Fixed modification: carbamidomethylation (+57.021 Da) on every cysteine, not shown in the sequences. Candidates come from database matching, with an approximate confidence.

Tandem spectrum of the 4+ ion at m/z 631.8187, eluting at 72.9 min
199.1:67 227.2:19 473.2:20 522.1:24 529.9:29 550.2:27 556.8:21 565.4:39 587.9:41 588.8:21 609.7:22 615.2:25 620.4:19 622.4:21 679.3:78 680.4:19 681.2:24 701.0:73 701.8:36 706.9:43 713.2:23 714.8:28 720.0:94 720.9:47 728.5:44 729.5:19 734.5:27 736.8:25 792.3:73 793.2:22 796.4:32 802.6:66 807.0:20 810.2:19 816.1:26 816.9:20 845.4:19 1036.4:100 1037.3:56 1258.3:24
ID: SGDHVALGHALAEPTYLLEEM[Oxidation]VR, 0.99
Modified residues: oxidation on M21
Calculated mass: 2523.2428 Da
Precursor mass error: +1.2 ppm
Share of listed intensity explained: 37%
Backbone bonds with an ion: 10 of 22
Species: Filifactor alocis
Order not fixed by the main ion series: S1-H4, V5-A10, P14-T15, E20-R23
Ions assigned:
199.1 67 b4++
227.2 19 ?
473.2 20 b10++
522.1 24 ?
529.9 29 b11++
550.2 27 y4
556.8 21 ?
565.4 39 b12++
587.9 41 ?
588.8 21 ?
609.7 22 ?
615.2 25 ?
620.4 19 ?
622.4 21 ?
679.3 78 y5
680.4 19 ?
681.2 24 ?
701.0 73 ?
701.8 36 ?
706.9 43 ?
713.2 23 ?
714.8 28 ?
720.0 94 b15-H2O++
720.9 47 ?
728.5 44 b15++
729.5 19 ?
734.5 27 ?
736.8 25 ?
792.3 73 y6
793.2 22 y6 M+1
796.4 32 ?
802.6 66 ?
807.0 20 ?
810.2 19 b16++
816.1 26 ?
816.9 20 ?
845.4 19 ?
1036.4 100 ?
1037.3 56 ?
1258.3 24 b13

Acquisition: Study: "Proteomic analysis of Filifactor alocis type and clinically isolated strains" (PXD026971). The material is from Filifactor alocis. The sample: material: cells; medium: fastidious anaerobe agar; time: 3 days; extract: tryptic digest (PreOmics iST). Proteolysis was carried out with trypsin. How were the spectra acquired? On Orbitrap Fusion, using HCD. Fragment tolerance: 0.5 m/z.